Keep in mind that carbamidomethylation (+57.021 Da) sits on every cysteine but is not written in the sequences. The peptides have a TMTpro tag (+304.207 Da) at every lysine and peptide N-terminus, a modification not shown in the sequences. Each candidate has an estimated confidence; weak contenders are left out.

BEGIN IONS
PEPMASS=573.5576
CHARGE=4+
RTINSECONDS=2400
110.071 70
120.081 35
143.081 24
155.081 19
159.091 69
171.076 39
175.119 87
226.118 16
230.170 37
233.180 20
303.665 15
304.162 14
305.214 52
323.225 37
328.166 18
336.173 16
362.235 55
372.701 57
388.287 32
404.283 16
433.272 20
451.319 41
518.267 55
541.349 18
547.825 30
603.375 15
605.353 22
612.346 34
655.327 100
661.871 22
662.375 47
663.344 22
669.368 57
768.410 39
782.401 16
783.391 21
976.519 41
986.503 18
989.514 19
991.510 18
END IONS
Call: QDNKENWLHSQQR
Assignment confidence: 99%
PTMs: only the fixed ones
Calculated mass: 2290.2064 Da
Precursor error: -2.2 ppm
Cleavages seen: 8 of 12
Protein: Smoothelin (SMTN, P53814)
Peak assignments: 110.071 (Imm-H) | 159.091 (Imm-W) | 175.119 (y(1)) | 305.214 (tag ion) | 328.166 (y(5)²⁺) | 433.272 (b(1)) | 518.267 (y(4)) | 547.825 (b(4)²⁺) | 612.346 (b(5)²⁺) | 655.327 (y(5)) | 662.375 (int DNK) | 669.368 (b(6)²⁺) | 768.410 (y(6)) | 986.503 (b(11)-NH3²⁺)

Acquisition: Taxon: Homo sapiens. The peptides come from proteins digested with trypsin. Mass spectrometer: Orbitrap Exploris 480. Fragmentation method: HCD.